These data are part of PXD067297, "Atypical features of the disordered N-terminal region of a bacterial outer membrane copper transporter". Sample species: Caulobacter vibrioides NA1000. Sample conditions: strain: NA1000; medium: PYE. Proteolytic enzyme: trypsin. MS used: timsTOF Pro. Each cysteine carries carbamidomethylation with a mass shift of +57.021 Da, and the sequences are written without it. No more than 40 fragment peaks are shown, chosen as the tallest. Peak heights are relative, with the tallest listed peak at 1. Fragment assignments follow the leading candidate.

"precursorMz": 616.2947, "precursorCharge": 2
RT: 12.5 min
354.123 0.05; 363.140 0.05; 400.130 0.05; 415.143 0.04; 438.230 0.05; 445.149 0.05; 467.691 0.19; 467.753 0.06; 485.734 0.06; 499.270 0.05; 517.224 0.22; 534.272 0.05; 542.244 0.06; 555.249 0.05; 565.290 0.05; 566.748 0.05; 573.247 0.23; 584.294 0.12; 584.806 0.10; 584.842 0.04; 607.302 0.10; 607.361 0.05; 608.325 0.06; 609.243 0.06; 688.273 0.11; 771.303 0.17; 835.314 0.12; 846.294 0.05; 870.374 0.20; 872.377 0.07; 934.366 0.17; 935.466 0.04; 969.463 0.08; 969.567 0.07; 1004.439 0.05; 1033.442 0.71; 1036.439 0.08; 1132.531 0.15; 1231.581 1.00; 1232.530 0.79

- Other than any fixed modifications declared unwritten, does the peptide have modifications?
  Yes, the peptide has oxidation on M5.

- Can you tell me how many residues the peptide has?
  It has 10 residues.

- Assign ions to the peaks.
  prec (1231.581); y8 (1033.442); y4 (573.247); y8++ (517.224); y7-CH4SO (870.374); y7++ (467.691); y7 (934.366); y9 (1132.531); prec-CH4SO++ (584.294); y6 (835.314); y5 (688.273); internal M[Oxidation]DH (400.130)

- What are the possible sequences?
  VVVVM[Oxidation]DHCEK (99%)

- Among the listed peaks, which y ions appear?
  y4, y5, y6, y7, y8 and y9.